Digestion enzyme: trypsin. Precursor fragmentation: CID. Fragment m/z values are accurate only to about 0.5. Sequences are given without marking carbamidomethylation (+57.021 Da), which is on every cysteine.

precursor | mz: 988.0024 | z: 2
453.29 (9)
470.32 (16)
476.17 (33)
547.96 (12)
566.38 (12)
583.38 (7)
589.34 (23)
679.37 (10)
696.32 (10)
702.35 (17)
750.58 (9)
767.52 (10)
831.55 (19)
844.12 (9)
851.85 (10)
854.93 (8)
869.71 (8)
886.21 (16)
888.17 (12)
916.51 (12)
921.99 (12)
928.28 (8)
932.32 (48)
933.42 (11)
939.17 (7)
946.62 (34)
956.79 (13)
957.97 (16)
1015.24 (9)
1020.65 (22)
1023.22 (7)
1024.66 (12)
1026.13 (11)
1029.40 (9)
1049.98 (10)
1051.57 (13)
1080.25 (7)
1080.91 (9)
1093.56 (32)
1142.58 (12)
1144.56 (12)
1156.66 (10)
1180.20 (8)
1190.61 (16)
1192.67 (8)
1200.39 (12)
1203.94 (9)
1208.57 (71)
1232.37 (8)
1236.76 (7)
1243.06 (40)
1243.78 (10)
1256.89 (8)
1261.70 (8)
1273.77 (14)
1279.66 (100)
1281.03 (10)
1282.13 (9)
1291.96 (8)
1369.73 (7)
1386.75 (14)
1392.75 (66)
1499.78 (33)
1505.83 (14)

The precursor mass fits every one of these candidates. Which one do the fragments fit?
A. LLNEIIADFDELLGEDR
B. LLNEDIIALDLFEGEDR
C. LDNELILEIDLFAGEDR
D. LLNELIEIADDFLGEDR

Candidate A: LLNEIIADFDELLGEDR. Compare the matched b and y ions: 19 for A, 6 for B, 5 for C and 11 for D.

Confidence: 99%
Interpreted peaks: 476.17: y4, 589.34: y5, 702.35: y6, 831.55: y7, 946.62: y8, 1093.56: y9, 1208.57: y10, 1279.66: y11, 1392.75: y12, 1505.83: y13, 470.32: b4, 583.38: b5, 767.52: b7, 1144.56: b10, 1273.77: b11, 1386.75: b12, 1499.78: b13, 1190.61: y10-H2O, 453.29: b4-NH3, 566.38: b5-NH3, 679.37: b6-NH3, 750.58: b7-NH3, 1369.73: b12-NH3